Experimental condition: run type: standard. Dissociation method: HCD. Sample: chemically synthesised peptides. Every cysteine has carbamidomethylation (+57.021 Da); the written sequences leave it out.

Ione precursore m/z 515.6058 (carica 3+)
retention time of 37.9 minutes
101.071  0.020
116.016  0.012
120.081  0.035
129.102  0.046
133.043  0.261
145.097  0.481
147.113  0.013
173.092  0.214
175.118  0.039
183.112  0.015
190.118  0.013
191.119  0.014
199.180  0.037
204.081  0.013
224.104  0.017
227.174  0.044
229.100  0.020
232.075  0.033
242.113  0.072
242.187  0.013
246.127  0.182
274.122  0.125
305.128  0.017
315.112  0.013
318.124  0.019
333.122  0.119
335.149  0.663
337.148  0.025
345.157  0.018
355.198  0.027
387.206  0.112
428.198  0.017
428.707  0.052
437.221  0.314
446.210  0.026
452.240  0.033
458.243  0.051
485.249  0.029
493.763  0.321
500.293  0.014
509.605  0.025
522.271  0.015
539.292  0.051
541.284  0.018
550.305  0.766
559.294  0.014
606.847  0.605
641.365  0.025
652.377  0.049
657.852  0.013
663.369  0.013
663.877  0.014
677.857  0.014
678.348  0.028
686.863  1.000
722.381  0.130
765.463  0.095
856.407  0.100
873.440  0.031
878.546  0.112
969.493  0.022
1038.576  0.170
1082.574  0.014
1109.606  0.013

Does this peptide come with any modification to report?
None to report.

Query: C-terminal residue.
The residue is arginine (R).

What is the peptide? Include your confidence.
TACLLLPGRLDCR, 99%

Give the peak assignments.
ion	m/z
imm(C(cam))	133.043
a2	145.097
b2	173.092
y1	175.118
internal-LL-CO	199.180
internal-AC-CO	204.081
internal-LL	227.174
internal-AC	232.075
internal-CL-CO	246.127
internal-CL	274.122
a3	305.128
b3-H2O	315.112
y2-NH3	318.124
b3	333.122
y2	335.149
internal-ACL	345.157
internal-CLL	387.206
b4-H2O	428.198
y7-NH3 2+	428.707
y7 2+	437.221
b4	446.210
y11 3+	458.243
y8-NH3 2+	485.249
y8 2+	493.763
internal-CLLL	500.293
parent-H2O 3+	509.605
internal-PGRLD	539.292
b5-H2O	541.284
y9 2+	550.305
b5	559.294
y10 2+	606.847
y11-H2O 2+	677.857
y11-NH3 2+	678.348
y11 2+	686.863
y12 2+	722.381
y7-NH3	856.407
y7	873.440
y8-NH3	969.493
y9-NH3	1082.574